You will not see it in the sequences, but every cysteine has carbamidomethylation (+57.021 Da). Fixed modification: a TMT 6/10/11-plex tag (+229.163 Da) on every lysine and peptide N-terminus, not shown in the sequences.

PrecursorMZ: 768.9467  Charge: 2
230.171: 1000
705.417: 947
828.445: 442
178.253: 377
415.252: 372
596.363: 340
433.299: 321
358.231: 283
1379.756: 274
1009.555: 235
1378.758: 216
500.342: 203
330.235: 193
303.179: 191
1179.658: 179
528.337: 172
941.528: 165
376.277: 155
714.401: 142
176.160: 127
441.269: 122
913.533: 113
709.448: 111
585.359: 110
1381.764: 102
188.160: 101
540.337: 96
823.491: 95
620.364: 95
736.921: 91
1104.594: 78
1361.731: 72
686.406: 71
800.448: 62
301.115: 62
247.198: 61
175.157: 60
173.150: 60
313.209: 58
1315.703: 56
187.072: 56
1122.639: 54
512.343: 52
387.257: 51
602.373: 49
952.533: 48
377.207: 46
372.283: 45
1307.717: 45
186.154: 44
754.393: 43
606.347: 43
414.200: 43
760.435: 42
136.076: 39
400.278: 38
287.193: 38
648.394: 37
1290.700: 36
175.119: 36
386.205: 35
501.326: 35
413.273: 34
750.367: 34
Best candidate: QGIGENIYGK
Probability correct: 99%
Modifications: only the fixed ones
Calculated monoisotopic mass: 1535.8713 Da
Backbone bonds with an ion: 9 of 9
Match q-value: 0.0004
Protein's organism: Desulfitobacterium hafniense
Precursor neutral mass: 1535.879 Da
Stretches of unproven order: none
Fragment assignments:
Imm-Y 136.08
int(GE) 187.07
tag ion 230.17
int(GEN) 301.12
a1 330.24
b1 358.23
y1 376.28
a2 387.26
int(IGEN) 414.20
b2 415.25
y2 433.30
a3 500.34
b3 528.34
b4 585.36
y3 596.36
a5 686.41
y4 709.45
b5 714.40
parent-NH3++ 760.44
a6 800.45
y5 823.49
b6 828.45
a7 913.53
b7 941.53
y6 952.53
y7 1009.56
b8 1104.59
y8 1122.64
y9 1179.66

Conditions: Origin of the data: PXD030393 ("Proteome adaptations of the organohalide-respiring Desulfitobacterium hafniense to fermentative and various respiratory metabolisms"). Organism(s): Desulfitobacterium hafniense DCB-2. Sample details: strain: DCB-2; material: cells; extract: OFF-Gel peptide fraction; fraction: 06. The proteins had been digested by trypsin. Data were collected with HCD fragmentation on Orbitrap Fusion Lumos.